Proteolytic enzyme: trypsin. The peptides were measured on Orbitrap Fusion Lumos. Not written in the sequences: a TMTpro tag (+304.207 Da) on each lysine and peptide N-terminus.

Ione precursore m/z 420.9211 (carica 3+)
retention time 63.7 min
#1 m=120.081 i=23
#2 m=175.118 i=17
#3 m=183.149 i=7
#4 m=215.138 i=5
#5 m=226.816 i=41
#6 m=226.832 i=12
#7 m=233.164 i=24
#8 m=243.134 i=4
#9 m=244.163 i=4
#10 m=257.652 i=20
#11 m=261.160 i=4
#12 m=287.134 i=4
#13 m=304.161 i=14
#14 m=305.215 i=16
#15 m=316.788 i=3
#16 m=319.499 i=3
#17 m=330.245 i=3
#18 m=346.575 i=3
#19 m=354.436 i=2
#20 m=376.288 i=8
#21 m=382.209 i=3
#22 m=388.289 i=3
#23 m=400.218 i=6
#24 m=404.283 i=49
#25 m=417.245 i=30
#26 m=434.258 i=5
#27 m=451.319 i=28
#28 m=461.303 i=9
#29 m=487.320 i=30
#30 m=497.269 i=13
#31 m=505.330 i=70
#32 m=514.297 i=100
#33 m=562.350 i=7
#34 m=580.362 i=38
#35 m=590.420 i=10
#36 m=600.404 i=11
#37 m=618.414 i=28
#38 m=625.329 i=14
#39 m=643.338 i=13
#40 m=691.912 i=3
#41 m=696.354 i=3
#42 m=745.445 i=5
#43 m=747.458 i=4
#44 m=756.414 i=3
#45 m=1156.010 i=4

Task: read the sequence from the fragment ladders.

Since the precursor at m/z 420.9211 has charge 3+, its neutral mass is 1259.741 Da.

y ladder, starting at 19.018 for water plus a proton, read from the C-terminus:
y1 175.118: +156.100 = R
y2 304.161: +129.043 = E
y3 417.245: +113.084 = L/I
y4 514.297: +97.052 = P
y5 643.338: +129.041 = E
y6 756.414: +113.076 = L/I
Gap between the last y ion and the whole peptide (MH+): 504.33 = tentatively L/I + S, or T + V, after taking off the terminal +304.21, order unknown

b ions, from the N-terminus, starting at a proton (1.007):
b1 404.283: +403.276 = V with the terminal +304.21
b2 505.330: +101.047 = T
b3 618.414: +113.084 = L/I
b4 747.458: +129.044 = E

VTLEPLER is the matched peptide, and its calculated mass is 1259.741 Da. The ladders do not distinguish L from I.

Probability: 0.99
What each peak is: 175.12 -> y1; 215.14 -> int. TL; 243.13 -> int. LE; 257.65 -> y4 2+; 287.13 -> y2-NH3; 304.16 -> y2; 305.22 -> intact tag; 376.29 -> a1; 400.22 -> y3-NH3; 404.28 -> b1; 417.25 -> y3; 487.32 -> b2-H2O; 497.27 -> y4-NH3; 505.33 -> b2; 514.30 -> y4; 590.42 -> a3; 600.40 -> b3-H2O; 618.41 -> b3; 625.33 -> y5-H2O; 643.34 -> y5; 747.46 -> b4; 756.41 -> y6